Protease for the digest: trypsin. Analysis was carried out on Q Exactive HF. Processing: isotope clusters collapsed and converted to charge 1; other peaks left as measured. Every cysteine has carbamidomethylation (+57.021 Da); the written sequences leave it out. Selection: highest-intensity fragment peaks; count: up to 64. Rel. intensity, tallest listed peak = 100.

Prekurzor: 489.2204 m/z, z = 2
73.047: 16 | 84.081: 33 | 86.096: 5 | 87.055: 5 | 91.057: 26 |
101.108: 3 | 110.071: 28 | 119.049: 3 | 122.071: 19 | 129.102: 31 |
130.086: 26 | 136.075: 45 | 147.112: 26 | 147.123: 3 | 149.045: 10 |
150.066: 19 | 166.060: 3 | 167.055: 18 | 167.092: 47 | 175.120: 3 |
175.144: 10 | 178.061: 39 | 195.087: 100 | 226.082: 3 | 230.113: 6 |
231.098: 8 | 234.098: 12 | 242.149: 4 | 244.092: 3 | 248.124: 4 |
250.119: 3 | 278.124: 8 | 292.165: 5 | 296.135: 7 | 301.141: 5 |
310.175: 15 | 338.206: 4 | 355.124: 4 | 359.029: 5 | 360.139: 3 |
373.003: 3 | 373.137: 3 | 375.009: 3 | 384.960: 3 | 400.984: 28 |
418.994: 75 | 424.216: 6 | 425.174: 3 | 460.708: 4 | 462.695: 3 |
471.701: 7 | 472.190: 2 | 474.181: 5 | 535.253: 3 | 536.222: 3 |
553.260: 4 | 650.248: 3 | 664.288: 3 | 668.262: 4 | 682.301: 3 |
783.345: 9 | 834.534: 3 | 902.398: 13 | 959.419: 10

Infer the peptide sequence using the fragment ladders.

The precursor, m/z 489.2204 with charge state 2+, has neutral mass 976.426 Da.

The y series goes from the C-terminus, and its starting value is water plus a proton (19.018):
y1 147.112: +128.094 = K
y2 310.175: +163.063 = Y
y3 424.216: +114.041 = N
y4 553.260: +129.044 = E
y5 682.301: +129.041 = E
y6 783.345: +101.044 = T
Remaining mass between the last y ion and MH+: 194.09 = a gap that could be G + H, or P + P

Reading the b ions from the N-terminus, with a proton (1.007) as the start:
b2 195.087: +194.080 = a gap that could be G + H
b3 296.135: +101.048 = T
b4 425.174: +129.039 = E
b6 668.262: +243.088 = a gap that could be D + Q, or E + N, or G + W
Step from the last b ion to MH+ less water: 291.16 = a gap that could be K + Y

Partial sequence: {194.080}TEENYK.

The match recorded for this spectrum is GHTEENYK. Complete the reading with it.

194.080: GH, 194.080 by calculation
Calculated mass 976.425 Da; observed 976.426 Da.

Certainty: 99%
Peak identities: {"imm(K-NH3)": 84.081, "imm(N)": 87.055, "imm(K)": 101.108, "imm(H)": 110.071, "y1-H2O+": 129.102, "y1-NH3+": 130.086, "imm(Y)": 136.075, "y1+": 147.112, "a2+": 167.092, "b2+": 195.087, "internal EN-H2O": 226.082, "internal TE": 231.098, "internal EN": 244.092, "b3-H2O+": 278.124, "y2-H2O+": 292.165, "b3+": 296.135, "y2+": 310.175, "internal EEN-H2O": 355.124, "internal TEE": 360.139, "internal EEN": 373.137, "y3+": 424.216, "b4+": 425.174, "y7++": 460.708, "internal TEEN": 474.181, "y4-H2O+": 535.253, "y4+": 553.260, "b6-H2O+": 650.248, "y5-H2O+": 664.288, "b6+": 668.262, "y5+": 682.301, "y6+": 783.345, "y7-H2O+": 902.398}